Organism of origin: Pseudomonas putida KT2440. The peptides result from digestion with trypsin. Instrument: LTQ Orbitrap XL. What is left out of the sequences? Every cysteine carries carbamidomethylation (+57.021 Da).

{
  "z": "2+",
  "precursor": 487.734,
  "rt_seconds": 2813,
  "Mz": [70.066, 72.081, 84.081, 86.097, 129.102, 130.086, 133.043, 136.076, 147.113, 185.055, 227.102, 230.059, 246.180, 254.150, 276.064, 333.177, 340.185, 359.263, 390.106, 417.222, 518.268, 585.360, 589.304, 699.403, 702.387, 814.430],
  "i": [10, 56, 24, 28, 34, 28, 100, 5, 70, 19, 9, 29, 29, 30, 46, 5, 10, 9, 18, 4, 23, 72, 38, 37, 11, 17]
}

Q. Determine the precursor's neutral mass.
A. The expression (m/z − 1.00728) × 2 evaluates to 973.453 Da.

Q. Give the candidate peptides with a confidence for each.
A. CDNPEIVK, secure, 99%

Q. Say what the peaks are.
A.
mz,ion
133.043,a1
585.360,y5
147.113,y1
72.081,V immonium
276.064,b2
699.403,y6
129.102,y1-H2O
246.180,y2
130.086,y1-NH3
86.097,L/I immonium
84.081,K-NH3 immonium
390.106,b3
814.430,y7
70.066,P immonium
340.185,internal-PEI
359.263,y3
227.102,internal-PE
Probably co-isolated: ATVLATGGAGR/2 at m/z 487.27, with y5 417.222, y6 518.268, y7 589.304, y8 702.387